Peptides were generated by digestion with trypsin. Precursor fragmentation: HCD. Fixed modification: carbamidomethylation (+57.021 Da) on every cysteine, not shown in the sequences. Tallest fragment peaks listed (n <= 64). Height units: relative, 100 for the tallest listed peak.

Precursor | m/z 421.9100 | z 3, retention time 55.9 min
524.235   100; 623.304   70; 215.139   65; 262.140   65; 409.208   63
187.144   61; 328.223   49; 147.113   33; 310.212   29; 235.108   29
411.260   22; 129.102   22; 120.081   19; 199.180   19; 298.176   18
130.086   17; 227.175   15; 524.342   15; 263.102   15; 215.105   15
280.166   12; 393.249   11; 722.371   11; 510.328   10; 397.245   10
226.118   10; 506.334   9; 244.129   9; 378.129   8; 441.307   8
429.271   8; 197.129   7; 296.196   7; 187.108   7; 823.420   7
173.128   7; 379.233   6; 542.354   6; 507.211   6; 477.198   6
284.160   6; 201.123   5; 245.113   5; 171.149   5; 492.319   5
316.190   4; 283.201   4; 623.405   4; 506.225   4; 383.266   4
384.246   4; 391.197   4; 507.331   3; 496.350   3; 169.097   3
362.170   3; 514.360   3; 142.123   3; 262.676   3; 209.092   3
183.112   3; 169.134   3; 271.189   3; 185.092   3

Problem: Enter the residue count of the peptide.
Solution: The peptide is 11 residues long.

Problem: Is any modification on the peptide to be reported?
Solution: No, there is none to report.

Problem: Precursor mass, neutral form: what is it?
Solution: The m/z less the proton mass (1.00728), all multiplied by 3, is 1262.708 Da.

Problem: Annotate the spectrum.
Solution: y1 (147.113) | y2 (262.140) | y3 (409.208) | y4 (524.235) | y5 (623.304) | y6 (722.371) | y7 (823.420) | b2 (215.139) | b3 (328.223) | b4 (441.307) | b5 (542.354) | y1-H2O (129.102) | y1-NH3 (130.086) | y2-H2O (244.129) | y2-NH3 (245.113) | y3-H2O (391.197) | y4-H2O (506.225) | y4-NH3 (507.211) | b2-H2O (197.129) | b3-H2O (310.212) | b5-H2O (524.342) | a2 (187.144) | a5 (514.360) | internal TV-CO (173.128) | internal TV-H2O (183.112) | internal LL-CO (199.180) | internal TV (201.123) | internal LL (227.175) | internal DF-CO (235.108) | internal DF (263.102) | internal VDF (362.170) | internal DFD (378.129) | internal VDFD (477.198) | imm(F) (120.081)

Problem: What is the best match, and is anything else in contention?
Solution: TLLLTVVDFDK
Confidence in the match: 99%

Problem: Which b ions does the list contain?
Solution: b2, b3, b4 and b5.

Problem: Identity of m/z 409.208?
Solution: That peak, m/z 409.208, is y3: the last 3 residues (FDK), charge 1+.

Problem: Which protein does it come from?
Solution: Synaptotagmin-17 (SYT17, Q9BSW7), residues 273 to 283.